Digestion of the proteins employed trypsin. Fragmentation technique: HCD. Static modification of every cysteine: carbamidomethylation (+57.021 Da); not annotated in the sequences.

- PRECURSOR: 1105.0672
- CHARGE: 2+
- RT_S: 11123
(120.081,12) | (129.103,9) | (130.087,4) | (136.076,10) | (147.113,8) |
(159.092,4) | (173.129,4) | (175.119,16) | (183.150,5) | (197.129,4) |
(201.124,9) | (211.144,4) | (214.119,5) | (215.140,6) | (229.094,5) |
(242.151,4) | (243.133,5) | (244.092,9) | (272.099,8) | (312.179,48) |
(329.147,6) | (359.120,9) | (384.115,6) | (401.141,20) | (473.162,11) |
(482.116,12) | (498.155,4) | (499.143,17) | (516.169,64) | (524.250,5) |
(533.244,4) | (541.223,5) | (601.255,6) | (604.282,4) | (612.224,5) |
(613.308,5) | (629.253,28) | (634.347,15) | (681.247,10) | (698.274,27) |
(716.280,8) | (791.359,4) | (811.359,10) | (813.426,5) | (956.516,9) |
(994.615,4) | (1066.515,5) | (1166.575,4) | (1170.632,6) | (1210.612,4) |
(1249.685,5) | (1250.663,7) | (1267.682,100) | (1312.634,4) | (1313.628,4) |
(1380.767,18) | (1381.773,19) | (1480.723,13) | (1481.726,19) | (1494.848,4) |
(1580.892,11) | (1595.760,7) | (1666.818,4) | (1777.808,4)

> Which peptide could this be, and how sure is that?
  (+43.01)-NNEDISIIPPLFTVSVDHR, high

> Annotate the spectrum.
175.12 is y1; 312.18 is y2; 613.31 is y5; 813.43 is y7; 1170.63 is y10; 1267.68 is y11; 634.35 is y11^2; 1380.77 is y12; 1580.89 is y14; 272.10 is b2; 401.14 is b3; 516.17 is b4; 629.25 is b5; 716.28 is b6; 1249.69 is y11-H2O; 1250.66 is y11-NH3; 384.12 is b3-NH3; 498.16 is b4-H2O; 499.14 is b4-NH3; 612.22 is b5-NH3; 698.27 is b6-H2O; 811.36 is b7-H2O; 1480.72 is b13-NH3; 1666.82 is b15-NH3; 601.26 is a5; 173.13 is internal-IS-CO; 183.15 is internal-IP-CO; 201.12 is internal-IS; 211.14 is internal-IP; 244.09 is internal-NE; 359.12 is internal-NED; 120.08 is immonium F; 1381.77 is y12 13C; 1481.73 is b13-NH3 13C